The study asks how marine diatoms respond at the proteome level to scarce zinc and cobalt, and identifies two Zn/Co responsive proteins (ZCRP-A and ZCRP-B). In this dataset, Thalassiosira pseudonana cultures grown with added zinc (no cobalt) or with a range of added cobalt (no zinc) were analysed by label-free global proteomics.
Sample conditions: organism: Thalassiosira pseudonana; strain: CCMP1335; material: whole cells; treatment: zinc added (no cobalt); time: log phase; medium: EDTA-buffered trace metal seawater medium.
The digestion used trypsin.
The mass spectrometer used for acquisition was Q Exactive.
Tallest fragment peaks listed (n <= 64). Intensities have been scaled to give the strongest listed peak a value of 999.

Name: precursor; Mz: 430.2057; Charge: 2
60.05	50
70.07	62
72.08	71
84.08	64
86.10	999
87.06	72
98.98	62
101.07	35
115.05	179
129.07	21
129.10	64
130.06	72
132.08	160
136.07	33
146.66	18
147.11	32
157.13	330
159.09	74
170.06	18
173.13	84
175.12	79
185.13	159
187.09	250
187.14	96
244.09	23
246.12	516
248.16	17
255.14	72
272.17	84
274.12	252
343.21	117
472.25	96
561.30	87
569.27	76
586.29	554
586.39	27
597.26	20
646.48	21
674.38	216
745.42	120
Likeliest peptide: SWNEAPR
Estimated confidence: 99%
Chemical formula: C37H54N12O12
Calculated monoisotopic mass: 858.3984 Da
Mass error: -1.8 ppm
Bonds covered: 5 of 6
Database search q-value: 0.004
From protein: Fucoxanthin chl a/c protein, lhca clade (Lhca2, B8BUU4)
Protein positions: 30-36
Observed mass: 858.397 Da
Order not shown by the fragments: S1-W2
Peak annotations:
60.05	50 "a1"
70.07	62 "immonium P"
72.08	71 "?"
84.08	64 "?"
86.10	999 "?"
87.06	72 "immonium N"
98.98	62 "?"
101.07	35 "?"
115.05	179 "?"
129.07	21 "?"
129.10	64 "?"
130.06	72 "?"
132.08	160 "?"
136.07	33 "?"
146.66	18 "?"
147.11	32 "?"
157.13	330 "?"
159.09	74 "immonium W"
170.06	18 "?"
173.13	84 "?"
175.12	79 "y1"
185.13	159 "?"
187.09	250 "?"
187.14	96 "?"
244.09	23 "?"
246.12	516 "a2"
248.16	17 "?"
255.14	72 "y2-NH3"
272.17	84 "y2"
274.12	252 "b2"
343.21	117 "y3"
472.25	96 "y4"
561.30	87 "?"
569.27	76 "y5-NH3"
586.29	554 "y5"
586.39	27 "?"
597.26	20 "?"
646.48	21 "?"
674.38	216 "?"
745.42	120 "?"